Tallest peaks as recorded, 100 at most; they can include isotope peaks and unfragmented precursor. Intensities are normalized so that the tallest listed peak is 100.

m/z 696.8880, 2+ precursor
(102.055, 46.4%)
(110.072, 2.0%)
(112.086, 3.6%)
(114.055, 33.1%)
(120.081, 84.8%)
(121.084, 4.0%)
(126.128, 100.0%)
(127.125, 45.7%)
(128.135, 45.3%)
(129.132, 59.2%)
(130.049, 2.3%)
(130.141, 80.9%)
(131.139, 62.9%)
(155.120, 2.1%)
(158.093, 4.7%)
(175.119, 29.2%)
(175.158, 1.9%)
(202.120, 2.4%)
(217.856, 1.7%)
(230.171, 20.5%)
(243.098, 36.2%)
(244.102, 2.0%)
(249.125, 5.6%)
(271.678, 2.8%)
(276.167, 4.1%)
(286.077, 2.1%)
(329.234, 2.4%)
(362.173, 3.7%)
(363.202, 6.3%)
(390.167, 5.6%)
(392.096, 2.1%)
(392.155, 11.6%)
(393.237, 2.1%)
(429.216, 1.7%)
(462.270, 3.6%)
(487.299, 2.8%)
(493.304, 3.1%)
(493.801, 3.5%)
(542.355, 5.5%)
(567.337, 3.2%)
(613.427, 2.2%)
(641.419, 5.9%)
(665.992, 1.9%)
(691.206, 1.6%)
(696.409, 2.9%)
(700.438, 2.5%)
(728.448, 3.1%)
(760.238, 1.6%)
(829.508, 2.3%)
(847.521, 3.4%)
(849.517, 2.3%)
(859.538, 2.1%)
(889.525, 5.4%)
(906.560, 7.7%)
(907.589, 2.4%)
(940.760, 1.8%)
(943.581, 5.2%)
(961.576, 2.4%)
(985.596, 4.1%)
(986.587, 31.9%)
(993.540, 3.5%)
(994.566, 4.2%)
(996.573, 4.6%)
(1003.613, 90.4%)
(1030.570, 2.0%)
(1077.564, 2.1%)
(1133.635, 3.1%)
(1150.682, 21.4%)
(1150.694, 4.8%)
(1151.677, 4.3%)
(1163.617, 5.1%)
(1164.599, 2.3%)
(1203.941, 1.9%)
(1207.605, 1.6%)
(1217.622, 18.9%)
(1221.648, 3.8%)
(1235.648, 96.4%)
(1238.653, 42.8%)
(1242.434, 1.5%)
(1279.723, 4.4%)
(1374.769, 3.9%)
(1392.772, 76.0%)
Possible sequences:
#1 [Acetyl]-AEFPSK[TMT6plex]VSTR [99%]
PTMs: acetylation on the N-terminus and a TMT 6/10/11-plex tag on K6
Elemental formula: C59[13C]4H102N15[15N]O19
Calculated mass: 1391.7612 Da
Share of listed intensity explained: 77%
Bond coverage: 8 of 9
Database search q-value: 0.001
Neutral mass: 1391.761 Da
Order not fixed by the main ion series: S5-K6
Peak annotations: [(126.128, "reporter ion"), (1003.613, "y7"), (120.081, "immonium F"), (130.141, "reporter ion"), (1392.772, "parent"), (131.139, "reporter ion"), (129.132, "reporter ion"), (102.055, "immonium E"), (127.125, "reporter ion"), (128.135, "reporter ion"), (243.098, "b2"), (114.055, "b1"), (986.587, "y7-17"), (175.119, "y1"), (1150.682, "y8"), (230.171, "intact tag"), (906.560, "y6"), (363.202, "y3"), (641.419, "PSK[TMT6plex]V internal"), (390.167, "b3"), (542.355, "PSK[TMT6plex] internal"), (889.525, "y6-17"), (158.093, "y1-17"), (1279.723, "y9"), (1151.677, "y8 isotope"), (985.596, "y7-18"), (276.167, "y2"), (121.084, "immonium F isotope"), (362.173, "a3"), (112.086, "immonium R-17"), (462.270, "y4"), (493.801, "y7-17^2+"), (493.304, "y7-18^2+"), (728.448, "PSK[TMT6plex]VS internal"), (244.102, "b2 isotope")]

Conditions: Sample organism: Mus musculus. Sample details: material: brain myelin; mixed conditions: wild type and FA2H knockout at 6, 13 and 17 months. Proteolytic enzyme: trypsin. Mass spectrometer: LTQ Orbitrap Velos. Processing: isotope clusters collapsed and converted to charge 1; other peaks left as measured.